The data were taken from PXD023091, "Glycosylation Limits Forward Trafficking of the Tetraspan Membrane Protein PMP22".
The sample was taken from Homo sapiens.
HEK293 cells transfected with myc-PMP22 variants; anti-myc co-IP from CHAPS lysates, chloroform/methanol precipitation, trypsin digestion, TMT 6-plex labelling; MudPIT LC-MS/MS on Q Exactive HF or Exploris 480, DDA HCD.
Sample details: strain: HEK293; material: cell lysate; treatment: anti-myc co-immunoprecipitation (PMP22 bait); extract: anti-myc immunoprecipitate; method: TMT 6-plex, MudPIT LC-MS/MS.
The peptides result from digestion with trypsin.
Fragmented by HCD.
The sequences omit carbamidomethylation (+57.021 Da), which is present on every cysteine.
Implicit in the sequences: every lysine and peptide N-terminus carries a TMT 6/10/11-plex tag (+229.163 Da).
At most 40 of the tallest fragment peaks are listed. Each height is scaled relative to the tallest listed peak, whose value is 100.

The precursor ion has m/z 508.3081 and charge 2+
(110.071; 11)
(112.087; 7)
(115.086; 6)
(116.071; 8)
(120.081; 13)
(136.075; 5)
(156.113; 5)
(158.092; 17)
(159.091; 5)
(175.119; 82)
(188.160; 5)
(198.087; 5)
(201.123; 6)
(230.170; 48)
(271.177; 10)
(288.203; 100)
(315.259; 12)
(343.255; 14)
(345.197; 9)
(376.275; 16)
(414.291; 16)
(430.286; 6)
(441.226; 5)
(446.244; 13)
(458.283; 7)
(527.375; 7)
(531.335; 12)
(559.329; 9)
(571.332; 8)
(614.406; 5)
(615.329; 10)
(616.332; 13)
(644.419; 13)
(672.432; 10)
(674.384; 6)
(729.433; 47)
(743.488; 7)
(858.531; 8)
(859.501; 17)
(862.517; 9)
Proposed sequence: DVGNLLR
How sure: 90%
Not ruled out: DIVNGLR (5%)
PTMs: only the fixed ones | Precursor error: -0.8 ppm | Protein match: Structural maintenance of chromosomes protein 4 (SMC4, Q9NTJ3) | Protein's organism: Homo sapiens | Order not shown by the fragments: V2-N4
What each peak is for the leading candidate:
- 175.119: y1
- 288.203: y2
- 345.197: b1
- 615.329: b4
- 158.092: y1-NH3
- 271.177: y2-NH3
- 112.087: Imm-R-NH3
- 230.170: intact tag